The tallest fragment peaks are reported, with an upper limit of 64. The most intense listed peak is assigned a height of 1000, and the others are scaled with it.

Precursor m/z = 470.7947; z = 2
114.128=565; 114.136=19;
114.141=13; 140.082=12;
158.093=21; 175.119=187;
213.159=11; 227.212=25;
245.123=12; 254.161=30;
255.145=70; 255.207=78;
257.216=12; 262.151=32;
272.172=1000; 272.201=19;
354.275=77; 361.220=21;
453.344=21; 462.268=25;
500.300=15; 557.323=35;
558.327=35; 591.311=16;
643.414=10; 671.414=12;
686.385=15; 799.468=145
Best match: (+28.03)-LLVVTDPR (prob. 0.90)
Modifications: dimethylation on the N-terminus
Calculated monoisotopic mass: 939.5753 Da
Precursor mass error: -0.5 ppm
Backbone bonds with an ion: 6 of 7
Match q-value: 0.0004
From protein: Small ribosomal subunit protein uS2 (Rpsa, P14206)
Residues: 121-128
Protein's organism: Mus musculus
Residues the ladder does not order: T5-D6
What each peak is:
114.128=565 a(1); 114.136=19 unknown;
114.141=13 unknown; 140.082=12 unknown;
158.093=21 y(1)-NH3; 175.119=187 y(1);
213.159=11 int LV; 227.212=25 a(2);
245.123=12 unknown; 254.161=30 y(2)-H2O;
255.145=70 y(2)-NH3; 255.207=78 b(2);
257.216=12 unknown; 262.151=32 unknown;
272.172=1000 y(2); 272.201=19 unknown;
354.275=77 b(3); 361.220=21 unknown;
453.344=21 b(4); 462.268=25 unknown;
500.300=15 unknown; 557.323=35 unknown;
558.327=35 unknown; 591.311=16 unknown;
643.414=10 unknown; 671.414=12 unknown;
686.385=15 y(6); 799.468=145 y(7)

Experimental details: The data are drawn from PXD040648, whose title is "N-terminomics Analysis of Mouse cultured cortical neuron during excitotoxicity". Biological source: Mus musculus. Recorded for this sample: strain: C57BL/6; material: primary cortical neurons (embryonic, 7 days in vitro); medium: neurobasal medium with B27; extract: N-terminal peptide enrichment (TAILS); fraction: fraction 2. The protease here was trypsin. These are HCD spectra acquired on LTQ Orbitrap.